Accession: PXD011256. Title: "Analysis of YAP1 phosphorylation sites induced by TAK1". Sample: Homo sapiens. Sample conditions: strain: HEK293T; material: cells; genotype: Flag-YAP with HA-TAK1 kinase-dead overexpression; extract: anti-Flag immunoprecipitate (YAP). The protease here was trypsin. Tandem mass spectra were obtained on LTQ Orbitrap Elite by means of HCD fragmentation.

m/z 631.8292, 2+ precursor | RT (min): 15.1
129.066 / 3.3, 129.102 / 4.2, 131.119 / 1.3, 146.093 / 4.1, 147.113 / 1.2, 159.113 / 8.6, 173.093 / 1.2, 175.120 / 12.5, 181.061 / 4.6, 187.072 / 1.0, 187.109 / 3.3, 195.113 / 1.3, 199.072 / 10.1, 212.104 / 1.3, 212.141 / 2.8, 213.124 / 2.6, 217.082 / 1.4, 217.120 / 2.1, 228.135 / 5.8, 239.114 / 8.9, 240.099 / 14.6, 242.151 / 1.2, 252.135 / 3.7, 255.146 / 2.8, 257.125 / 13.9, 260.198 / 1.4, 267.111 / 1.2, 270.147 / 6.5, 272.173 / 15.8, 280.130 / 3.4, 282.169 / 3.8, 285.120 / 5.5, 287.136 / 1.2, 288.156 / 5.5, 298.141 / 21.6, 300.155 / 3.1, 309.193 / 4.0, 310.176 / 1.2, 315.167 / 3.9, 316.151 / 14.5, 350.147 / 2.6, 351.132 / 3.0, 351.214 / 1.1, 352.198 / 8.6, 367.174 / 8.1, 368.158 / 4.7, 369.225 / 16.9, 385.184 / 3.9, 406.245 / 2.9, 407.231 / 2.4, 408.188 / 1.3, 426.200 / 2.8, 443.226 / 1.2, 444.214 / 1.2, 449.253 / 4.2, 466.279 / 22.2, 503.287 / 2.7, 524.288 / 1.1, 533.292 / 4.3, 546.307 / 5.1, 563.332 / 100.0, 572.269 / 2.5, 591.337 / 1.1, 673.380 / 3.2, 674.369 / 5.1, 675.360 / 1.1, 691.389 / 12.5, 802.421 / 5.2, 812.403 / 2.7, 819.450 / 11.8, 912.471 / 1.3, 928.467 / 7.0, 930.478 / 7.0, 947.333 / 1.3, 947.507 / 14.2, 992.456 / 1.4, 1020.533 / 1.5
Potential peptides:
1. (+42.01)-SSVQQQPPPPR [confident]
Modifications: acetylation on the N-terminus
Elemental formula: C54H87N17O18
Calculated mass: 1261.6415 Da
Matched intensity: 72%
Bonds covered: 9 of 10
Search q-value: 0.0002
From protein: Actin nucleation-promoting factor WASL (WASL, O00401)
Residues: 2-12
Precursor neutral mass: 1261.644 Da
Explained peaks: 175.120 (y1); 272.173 (y2); 369.225 (y3); 466.279 (y4); 563.332 (y5); 282.169 (y5^2); 691.389 (y6); 819.450 (y7); 947.507 (y8); 217.082 (b2); 316.151 (b3); 444.214 (b4); 572.269 (b5); 255.146 (y2-17); 351.214 (y3-18); 352.198 (y3-17); 449.253 (y4-17); 546.307 (y5-17); 674.369 (y6-17); 802.421 (y7-17); 930.478 (y8-17); 199.072 (b2-18); 298.141 (b3-18); 426.200 (b4-18); 288.156 (a3); 159.113 (SV-28 internal); 187.109 (SV internal); 195.113 (PP internal); 228.135 (VQ internal); 257.125 (QQ internal); 315.167 (SVQ internal); 385.184 (QQQ internal); 443.226 (SVQQ internal)